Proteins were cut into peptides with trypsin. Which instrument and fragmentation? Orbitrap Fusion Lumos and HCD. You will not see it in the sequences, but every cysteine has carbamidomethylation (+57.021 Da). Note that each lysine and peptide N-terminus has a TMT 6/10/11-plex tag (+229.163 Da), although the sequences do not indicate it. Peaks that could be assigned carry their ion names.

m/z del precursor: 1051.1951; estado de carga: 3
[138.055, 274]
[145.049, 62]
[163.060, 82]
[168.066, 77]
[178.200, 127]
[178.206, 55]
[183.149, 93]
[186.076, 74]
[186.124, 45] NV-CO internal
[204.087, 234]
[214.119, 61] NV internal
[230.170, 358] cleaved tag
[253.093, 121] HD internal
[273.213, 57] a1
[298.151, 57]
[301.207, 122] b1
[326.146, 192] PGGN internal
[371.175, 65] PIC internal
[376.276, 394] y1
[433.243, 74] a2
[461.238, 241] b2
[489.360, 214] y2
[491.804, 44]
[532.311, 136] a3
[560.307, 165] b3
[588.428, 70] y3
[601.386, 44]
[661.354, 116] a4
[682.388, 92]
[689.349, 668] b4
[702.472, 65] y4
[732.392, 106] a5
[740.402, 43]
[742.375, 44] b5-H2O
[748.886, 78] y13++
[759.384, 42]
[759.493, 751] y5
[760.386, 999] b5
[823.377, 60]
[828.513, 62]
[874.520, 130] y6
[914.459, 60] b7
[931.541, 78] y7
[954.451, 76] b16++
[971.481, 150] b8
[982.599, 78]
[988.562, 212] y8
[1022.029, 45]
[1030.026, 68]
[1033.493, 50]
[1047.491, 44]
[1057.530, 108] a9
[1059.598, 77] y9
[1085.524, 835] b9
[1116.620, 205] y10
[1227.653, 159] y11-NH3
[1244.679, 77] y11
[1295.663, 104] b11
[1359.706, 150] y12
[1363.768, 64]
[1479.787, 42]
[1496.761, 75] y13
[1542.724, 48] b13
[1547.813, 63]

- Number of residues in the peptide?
  The peptide is 27 residues long.

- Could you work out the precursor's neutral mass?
  With 1.00728 as the proton mass, (m/z − 1.00728) × 3 = 3150.563 Da.

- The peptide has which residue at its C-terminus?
  Residue: lysine (K).

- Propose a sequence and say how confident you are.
    ACVEAPGGNPICSLHDQGAGGN[+0.9840]GNVLK (prob. 99%)

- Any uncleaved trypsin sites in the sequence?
  No, none.

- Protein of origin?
  Phosphoribosylformylglycinamidine synthase (Pfas, Q5SUR0), residues 501 to 527.